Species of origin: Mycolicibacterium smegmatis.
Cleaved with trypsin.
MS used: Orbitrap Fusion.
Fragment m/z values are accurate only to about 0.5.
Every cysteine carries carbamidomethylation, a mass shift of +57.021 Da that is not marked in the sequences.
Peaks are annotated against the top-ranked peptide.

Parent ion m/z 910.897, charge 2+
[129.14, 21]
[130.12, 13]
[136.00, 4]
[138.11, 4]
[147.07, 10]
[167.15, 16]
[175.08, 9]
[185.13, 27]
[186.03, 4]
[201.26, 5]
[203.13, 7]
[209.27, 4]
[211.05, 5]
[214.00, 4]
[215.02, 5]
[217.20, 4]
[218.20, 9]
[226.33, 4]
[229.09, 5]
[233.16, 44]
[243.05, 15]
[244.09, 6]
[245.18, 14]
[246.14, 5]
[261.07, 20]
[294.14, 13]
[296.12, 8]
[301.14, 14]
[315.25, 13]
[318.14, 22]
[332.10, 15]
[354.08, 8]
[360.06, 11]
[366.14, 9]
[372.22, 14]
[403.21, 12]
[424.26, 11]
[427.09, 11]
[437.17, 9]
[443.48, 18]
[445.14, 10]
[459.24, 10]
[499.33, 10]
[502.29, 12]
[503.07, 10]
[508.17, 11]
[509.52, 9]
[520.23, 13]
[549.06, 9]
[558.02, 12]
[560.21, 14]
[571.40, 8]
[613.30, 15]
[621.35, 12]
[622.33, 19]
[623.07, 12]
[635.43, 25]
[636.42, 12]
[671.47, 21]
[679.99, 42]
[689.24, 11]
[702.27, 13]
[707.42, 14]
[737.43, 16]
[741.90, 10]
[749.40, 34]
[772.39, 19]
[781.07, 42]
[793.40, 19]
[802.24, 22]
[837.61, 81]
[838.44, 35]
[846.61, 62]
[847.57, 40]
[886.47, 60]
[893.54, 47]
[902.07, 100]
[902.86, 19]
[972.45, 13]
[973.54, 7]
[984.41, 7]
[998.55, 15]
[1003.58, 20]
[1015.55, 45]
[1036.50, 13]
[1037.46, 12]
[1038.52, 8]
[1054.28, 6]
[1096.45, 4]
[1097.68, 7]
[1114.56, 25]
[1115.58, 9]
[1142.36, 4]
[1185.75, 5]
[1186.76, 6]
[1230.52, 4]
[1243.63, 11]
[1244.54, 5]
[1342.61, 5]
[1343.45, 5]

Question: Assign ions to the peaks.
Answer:
129.14,y1-H2O
147.07,y1
201.26,y2-NH3
218.20,y2
233.16,a2
243.05,b2-H2O
261.07,b2
332.10,y3
445.14,b4-H2O
558.02,y9^2
560.21,b5-H2O
622.33,y10^2
635.43,y5
636.42,y5+i
679.99,y11^2
689.24,b6-H2O
737.43,y12^2
749.40,y6
781.07,y13^2
837.61,y14-H2O^2 or b14^2
846.61,y14^2
886.47,y7
902.07,p-H2O^2
1015.55,y8
1054.28,b9-H2O
1097.68,y9-NH3
1114.56,y9
1115.58,y9+i
1243.63,y10
1244.54,y10+i
1342.61,b11
1343.45,b11+i

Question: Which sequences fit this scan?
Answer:
#1 EMSDDEVEHNRFNAK, almost certain, 99%

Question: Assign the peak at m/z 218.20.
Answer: m/z 218.20 corresponds to y2, i.e. the last 2 residues (AK), charge 1+.

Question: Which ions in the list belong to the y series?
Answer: y1, y2, y3, y5, y6, y7, y8, y9, y10, y11, y12, y13 and y14.